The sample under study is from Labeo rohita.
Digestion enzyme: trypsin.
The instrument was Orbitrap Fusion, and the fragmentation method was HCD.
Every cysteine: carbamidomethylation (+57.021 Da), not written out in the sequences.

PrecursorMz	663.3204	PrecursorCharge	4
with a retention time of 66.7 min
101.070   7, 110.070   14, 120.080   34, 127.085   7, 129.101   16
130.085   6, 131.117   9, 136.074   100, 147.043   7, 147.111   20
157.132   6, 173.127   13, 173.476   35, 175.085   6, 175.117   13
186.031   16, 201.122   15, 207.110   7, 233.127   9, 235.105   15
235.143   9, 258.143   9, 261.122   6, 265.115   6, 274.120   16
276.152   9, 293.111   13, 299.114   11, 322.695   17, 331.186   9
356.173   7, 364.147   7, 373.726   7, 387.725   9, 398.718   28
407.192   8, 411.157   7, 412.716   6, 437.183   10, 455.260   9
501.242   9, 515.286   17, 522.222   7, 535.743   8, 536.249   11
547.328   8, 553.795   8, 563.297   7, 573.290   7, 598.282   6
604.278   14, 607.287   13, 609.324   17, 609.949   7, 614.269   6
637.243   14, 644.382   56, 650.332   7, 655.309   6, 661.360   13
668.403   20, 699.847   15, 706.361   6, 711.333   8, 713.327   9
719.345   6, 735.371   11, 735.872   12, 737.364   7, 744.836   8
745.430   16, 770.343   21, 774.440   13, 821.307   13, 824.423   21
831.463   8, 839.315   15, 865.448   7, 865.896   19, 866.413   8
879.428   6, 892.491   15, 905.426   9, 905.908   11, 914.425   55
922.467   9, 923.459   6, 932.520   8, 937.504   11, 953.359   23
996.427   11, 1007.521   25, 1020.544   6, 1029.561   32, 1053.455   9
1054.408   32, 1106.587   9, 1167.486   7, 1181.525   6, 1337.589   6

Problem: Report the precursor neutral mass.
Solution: Evaluating 4 × (m/z − 1.00728) gives 2649.252 Da.

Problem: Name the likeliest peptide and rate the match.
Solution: VTYHPDGPEGQAYEVDFTPPFKR
Confidence in the match: confident, 99%

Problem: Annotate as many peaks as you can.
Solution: 101.070 [imm. Q]; 110.070 [imm. H]; 120.080 [imm. F]; 136.074 [imm. Y]; 173.127 [a2]; 175.117 [y1]; 201.122 [b2]; 322.695 [y5++]; 364.147 [internal-AYE]; 501.242 [b4]; 547.328 [y4]; 553.795 [y9++]; 598.282 [b5]; 609.324 [y10-H2O++]; 644.382 [y5]; 699.847 [y11++]; 713.327 [b6]; 735.371 [y12++]; 735.872 [y12++ isotope]; 745.430 [y6]; 770.343 [b7]; 892.491 [y7]; 996.427 [b9]; 1007.521 [y8]; 1053.455 [b10]; 1106.587 [y9]; 1181.525 [b11]

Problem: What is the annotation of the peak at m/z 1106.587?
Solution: The identity of the m/z 1106.587 peak is y9: the last 9 residues (VDFTPPFKR), charge 1+.

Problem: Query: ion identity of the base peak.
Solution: m/z 136.074 is assigned as imm. Y, that is, the immonium ion of tyrosine.

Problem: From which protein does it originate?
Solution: Lysine--tRNA ligase (H4Q32_000966, A0ABQ8MH29), residues 394 to 416.

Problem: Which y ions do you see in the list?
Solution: y1, y4, y5, y6, y7, y8, y9, y11 and y12.